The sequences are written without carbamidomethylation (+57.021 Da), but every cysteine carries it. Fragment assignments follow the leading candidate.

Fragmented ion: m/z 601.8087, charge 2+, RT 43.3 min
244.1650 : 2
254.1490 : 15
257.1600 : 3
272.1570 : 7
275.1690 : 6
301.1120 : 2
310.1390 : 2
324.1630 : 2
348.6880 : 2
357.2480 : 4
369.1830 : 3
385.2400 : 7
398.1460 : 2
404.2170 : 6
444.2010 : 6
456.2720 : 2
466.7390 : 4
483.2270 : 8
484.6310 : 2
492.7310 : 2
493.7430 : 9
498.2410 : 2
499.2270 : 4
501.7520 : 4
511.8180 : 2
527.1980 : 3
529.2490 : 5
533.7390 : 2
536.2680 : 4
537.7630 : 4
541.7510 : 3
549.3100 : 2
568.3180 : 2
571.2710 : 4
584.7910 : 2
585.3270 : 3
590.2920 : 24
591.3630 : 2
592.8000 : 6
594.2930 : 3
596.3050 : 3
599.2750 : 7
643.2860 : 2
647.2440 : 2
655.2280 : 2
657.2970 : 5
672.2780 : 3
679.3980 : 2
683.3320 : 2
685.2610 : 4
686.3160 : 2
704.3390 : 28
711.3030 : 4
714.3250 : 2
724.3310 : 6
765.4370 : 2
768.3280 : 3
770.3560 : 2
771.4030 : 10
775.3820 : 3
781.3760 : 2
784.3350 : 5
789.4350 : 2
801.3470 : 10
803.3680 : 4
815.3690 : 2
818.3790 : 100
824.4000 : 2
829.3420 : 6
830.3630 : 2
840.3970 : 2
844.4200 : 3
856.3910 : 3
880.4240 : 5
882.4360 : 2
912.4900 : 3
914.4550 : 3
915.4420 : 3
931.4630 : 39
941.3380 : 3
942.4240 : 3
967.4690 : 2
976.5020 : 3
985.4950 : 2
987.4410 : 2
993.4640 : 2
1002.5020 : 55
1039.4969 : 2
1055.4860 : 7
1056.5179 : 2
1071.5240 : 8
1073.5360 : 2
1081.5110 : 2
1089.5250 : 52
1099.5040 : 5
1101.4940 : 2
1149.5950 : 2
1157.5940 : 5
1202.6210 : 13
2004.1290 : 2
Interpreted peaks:
818.3790 → y6
1002.5020 → y8
1089.5250 → y9
931.4630 → y7
704.3390 → y5
590.2920 → y4
254.1490 → b3-H2O
1202.6210 → prec
801.3470 → y6-NH3
1071.5240 → y9-H2O
272.1570 → b3
385.2400 → b4
592.8000 → prec-H2O^2
275.1690 → y2
404.2170 → y3
357.2480 → a4
501.7520 → y8^2
536.2680 → y9-H2O^2
596.3050 → b6-NH3
257.1600 → y2-H2O
1056.5179 → b9
686.3160 → y5-H2O
1039.4969 → b9-NH3
244.1650 → a3
Sequences that fit: {"LSAINNWEQK": 0.99}
PTMs: none | Theoretical neutral mass: 1201.6091 Da | Mass error: -5.2 ppm | Organism: Flavobacterium johnsoniae | Specificity: one end was not made by the enzyme

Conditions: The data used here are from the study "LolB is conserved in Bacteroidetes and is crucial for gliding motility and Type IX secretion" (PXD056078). Sample source (organism): Flavobacterium johnsoniae. Proteolytic enzyme: trypsin. Source instrument: timsTOF Pro.